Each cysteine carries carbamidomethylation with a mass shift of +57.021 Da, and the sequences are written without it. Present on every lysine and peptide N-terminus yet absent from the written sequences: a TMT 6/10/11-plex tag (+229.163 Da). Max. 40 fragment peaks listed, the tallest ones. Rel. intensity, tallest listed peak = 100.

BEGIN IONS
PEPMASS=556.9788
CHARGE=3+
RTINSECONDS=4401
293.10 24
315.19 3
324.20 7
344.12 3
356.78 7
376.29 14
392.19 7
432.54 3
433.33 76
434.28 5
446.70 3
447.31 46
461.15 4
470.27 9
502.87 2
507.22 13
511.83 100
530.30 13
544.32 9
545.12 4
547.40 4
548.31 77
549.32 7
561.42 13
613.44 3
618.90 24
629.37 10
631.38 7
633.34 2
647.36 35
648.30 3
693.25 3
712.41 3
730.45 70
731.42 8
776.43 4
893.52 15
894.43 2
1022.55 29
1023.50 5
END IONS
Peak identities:
- 376.29: y1
- 433.33: y2
- 548.31: y3
- 647.36: y4
- 324.20: y4 2+
- 776.43: y5
- 470.27: y6 2+
- 544.32: b3
- 631.38: b4
- 730.45: b5
- 893.52: b6
- 447.31: b6 2+
- 1022.55: b7
- 511.83: b7 2+
- 561.42: b8 2+
- 618.90: b9 2+
- 530.30: y3-H2O
- 629.37: y4-H2O
- 613.44: b4-H2O
- 712.41: b5-H2O
- 356.78: b5-H2O 2+
- 502.87: b7-H2O 2+
- 434.28: y2 isotope
- 545.12: b3 isotope
- 549.32: y3 isotope
- 648.30: y4 isotope
- 731.42: b5 isotope
- 894.43: b6 isotope
- 1023.50: b7 isotope
First choice: SNISVYEVDGK (confident, 99%)
Mods: only the fixed ones | Precursor error: +0.6 ppm | Share of listed intensity explained: 90% | Bonds covered: 8 of 10 | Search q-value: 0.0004 | Protein match: Histone acetyltransferase KAT8 (KAT8, Q9H7Z6) | Position in protein: 244-254 | Measured neutral mass: 1667.915 Da

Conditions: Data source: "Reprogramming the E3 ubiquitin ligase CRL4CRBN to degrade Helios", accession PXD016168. Origin (species): Homo sapiens. Sample conditions: run type: fraction series; strain: Jurkat; material: cells; health: T-cell acute lymphoblastic leukemia cell line; time: 4 hours; tmt channels: vehicle (DMSO) x3, ALV1 1 µM, ALV2 1 µM; fraction: 2. The proteins were cleaved with trypsin. Data were collected with CID fragmentation on Orbitrap Fusion Lumos. Fragment m/z values are accurate only to about 0.5.